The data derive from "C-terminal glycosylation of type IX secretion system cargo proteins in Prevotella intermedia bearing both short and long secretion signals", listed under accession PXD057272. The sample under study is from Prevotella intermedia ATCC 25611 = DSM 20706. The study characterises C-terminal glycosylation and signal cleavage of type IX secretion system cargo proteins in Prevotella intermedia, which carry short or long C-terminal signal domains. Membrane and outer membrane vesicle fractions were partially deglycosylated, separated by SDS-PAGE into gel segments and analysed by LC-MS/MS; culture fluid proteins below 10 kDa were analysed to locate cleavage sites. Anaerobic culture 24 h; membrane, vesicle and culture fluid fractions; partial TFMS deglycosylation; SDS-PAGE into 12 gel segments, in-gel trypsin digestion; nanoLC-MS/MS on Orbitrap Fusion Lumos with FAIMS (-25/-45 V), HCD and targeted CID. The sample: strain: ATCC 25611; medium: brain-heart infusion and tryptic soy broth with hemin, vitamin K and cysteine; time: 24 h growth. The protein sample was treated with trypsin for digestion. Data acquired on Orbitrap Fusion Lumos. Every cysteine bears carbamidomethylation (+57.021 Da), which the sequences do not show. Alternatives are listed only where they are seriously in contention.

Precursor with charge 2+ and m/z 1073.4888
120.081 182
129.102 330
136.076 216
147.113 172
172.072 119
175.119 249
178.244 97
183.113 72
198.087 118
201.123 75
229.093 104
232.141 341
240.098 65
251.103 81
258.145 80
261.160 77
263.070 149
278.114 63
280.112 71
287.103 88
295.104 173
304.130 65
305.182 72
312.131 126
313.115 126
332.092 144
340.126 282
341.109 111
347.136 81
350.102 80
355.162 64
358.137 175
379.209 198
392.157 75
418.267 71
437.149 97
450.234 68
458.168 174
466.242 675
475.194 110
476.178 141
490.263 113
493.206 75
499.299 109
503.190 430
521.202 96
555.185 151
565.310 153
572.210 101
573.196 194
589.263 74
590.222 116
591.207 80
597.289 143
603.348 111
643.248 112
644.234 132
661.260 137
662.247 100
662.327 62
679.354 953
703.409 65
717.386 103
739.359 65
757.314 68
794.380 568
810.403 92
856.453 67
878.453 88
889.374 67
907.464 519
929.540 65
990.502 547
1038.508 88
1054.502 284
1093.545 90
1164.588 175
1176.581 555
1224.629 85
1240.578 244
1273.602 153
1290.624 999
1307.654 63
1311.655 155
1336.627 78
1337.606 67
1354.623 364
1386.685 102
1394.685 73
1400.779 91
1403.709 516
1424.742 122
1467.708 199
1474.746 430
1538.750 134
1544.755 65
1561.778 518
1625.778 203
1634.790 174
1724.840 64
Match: EGGNYSALNWM(+15.99)IDNVSFGR
Probability correct: 99%
Also possible: none
Chemical formula: C93H136N26O31S
Monoisotopic mass: 2144.9586 Da
Bond coverage: 15 of 18
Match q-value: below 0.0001
Measured neutral mass: 2144.963 Da
Order not fixed by the main ion series: E1-N4
Ions assigned:
ion	m/z
immonium F	120.081
immonium Y	136.076
int(GN)	172.072
y1	175.119
int(GGN)	229.093
y2	232.141
int(YS)	251.103
int(NY)	278.114
b4-H2O	340.126
b4-NH3	341.109
b4	358.137
y3	379.209
int(GGNY)	392.157
y4	466.242
a5	493.206
b5-H2O	503.190
b5	521.202
y5	565.310
b6-H2O	590.222
b6-NH3	591.207
b7-H2O	661.260
b7-NH3	662.247
y6-NH3	662.327
y6	679.354
y7	794.380
b9-NH3	889.374
y8	907.464
y9-CH4SO	990.502
y9	1054.502
y10-CH4SO	1176.581
y10	1240.578
y11-CH4SO	1290.624
y11-NH3	1337.606
y11	1354.623
y12-CH4SO	1403.709
y12	1467.708
y13-CH4SO	1474.746
y13	1538.750
y14-CH4SO	1561.778
y14	1625.778
y15-CH4SO	1724.840
Likely also present: VTFDSGILFATNSSTLNASAK (2+), giving y1 147.113, b2 201.123, y3 305.182, y5 490.263, y6 603.348, y9 878.453, y11 1093.545, y12 1164.588, y13 1311.655, y14 1424.742